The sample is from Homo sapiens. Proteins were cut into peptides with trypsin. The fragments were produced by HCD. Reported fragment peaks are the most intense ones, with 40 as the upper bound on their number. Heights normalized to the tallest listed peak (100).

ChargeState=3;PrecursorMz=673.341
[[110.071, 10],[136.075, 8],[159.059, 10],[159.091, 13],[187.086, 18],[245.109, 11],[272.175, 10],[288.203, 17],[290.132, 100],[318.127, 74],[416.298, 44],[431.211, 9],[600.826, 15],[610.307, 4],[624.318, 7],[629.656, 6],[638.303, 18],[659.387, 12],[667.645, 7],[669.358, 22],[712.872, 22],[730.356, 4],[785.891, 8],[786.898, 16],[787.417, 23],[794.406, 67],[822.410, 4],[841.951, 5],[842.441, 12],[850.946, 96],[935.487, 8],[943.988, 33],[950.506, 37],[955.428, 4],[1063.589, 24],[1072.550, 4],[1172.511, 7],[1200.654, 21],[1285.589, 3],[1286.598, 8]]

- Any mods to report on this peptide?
  No reportable modification.

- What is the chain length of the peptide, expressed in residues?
  Length: 15 residues.

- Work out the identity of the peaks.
  290.132 (a2), 850.946 (y13++), 318.127 (b2), 794.406 (y12++), 416.298 (y3), 950.506 (y7), 943.988 (y14++), 1063.589 (y8), 669.358 (y10++), 712.872 (y11++), 1200.654 (y9), 600.826 (y9++), 159.091 (imm. W), 659.387 (y5), 842.441 (y13-NH3++), 110.071 (imm. H), 431.211 (b3), 785.891 (y12-NH3++), 136.075 (imm. Y), 629.656 (y14+++), 955.428 (b7)

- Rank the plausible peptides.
  MWIYSHHIYQQDLRK
Match probability: 0.99